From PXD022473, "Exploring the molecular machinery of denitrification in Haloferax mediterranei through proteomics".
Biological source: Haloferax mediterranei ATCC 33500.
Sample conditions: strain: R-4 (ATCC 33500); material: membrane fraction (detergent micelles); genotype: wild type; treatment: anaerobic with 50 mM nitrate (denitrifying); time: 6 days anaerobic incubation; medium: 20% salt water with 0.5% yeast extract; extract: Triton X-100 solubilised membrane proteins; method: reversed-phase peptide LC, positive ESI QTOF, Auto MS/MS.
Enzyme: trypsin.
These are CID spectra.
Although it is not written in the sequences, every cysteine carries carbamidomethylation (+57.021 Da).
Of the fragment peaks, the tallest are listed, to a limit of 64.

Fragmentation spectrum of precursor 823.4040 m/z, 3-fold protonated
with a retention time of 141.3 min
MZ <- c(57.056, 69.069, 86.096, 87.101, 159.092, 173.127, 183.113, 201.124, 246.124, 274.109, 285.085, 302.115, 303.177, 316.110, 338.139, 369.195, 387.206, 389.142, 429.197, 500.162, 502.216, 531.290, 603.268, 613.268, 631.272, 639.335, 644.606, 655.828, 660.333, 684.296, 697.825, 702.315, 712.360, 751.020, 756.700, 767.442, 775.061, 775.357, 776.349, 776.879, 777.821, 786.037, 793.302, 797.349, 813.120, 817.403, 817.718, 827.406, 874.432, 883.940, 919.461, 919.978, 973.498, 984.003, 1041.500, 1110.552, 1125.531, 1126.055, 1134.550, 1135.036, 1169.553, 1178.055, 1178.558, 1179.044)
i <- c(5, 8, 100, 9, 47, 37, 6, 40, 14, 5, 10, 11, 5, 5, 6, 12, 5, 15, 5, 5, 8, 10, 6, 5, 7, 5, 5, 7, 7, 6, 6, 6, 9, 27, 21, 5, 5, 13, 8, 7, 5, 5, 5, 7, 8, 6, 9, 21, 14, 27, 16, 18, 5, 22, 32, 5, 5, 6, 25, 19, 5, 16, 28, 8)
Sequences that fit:
1. ISWDEALTEIAEHVVDEVEAGR (99%)
Modified residues: none
Calculated mass: 2467.1867 Da
Mass error: +1.4 ppm
Share of listed intensity explained: 74%
Bond coverage: 17 of 21
Source protein: Respiratory nitrate reductase subunit alpha (narG, I3R9M9)
Residues: 187-208
Organism: Haloferax mediterranei
Neutral mass: 2467.190 Da
Order taken from the database: A11-E12, V18-E19, A20-R22
Peak assignments: 86.096 is imm(L/I); 159.092 is imm(W); 173.127 is a2; 183.113 is b2-H2O; 201.124 is b2; 302.115 is int WD; 303.177 is y3; 369.195 is b3-H2O; 387.206 is b3; 389.142 is int SWD; 429.197 is y8-NH3^2; 531.290 is y5; 613.268 is b5-H2O; 631.272 is b5; 655.828 is y12^2; 660.333 is y6; 684.296 is b6-H2O; 702.315 is b6; 712.360 is y13^2; 756.700 is y20^3; 775.357 is y7; 776.879 is y14^2; 817.403 is prec-H2O^3; 817.718 is prec-NH3^3; 827.406 is y15^2; 874.432 is y8; 883.940 is y16^2; 919.461 is y17^2; 973.498 is y9; 984.003 is y18^2; 1041.500 is y19^2; 1110.552 is y10; 1125.531 is y20-H2O^2; 1134.550 is y20^2; 1169.553 is y21-NH3^2; 1178.055 is y21^2; 1178.558 is y21^2 isotope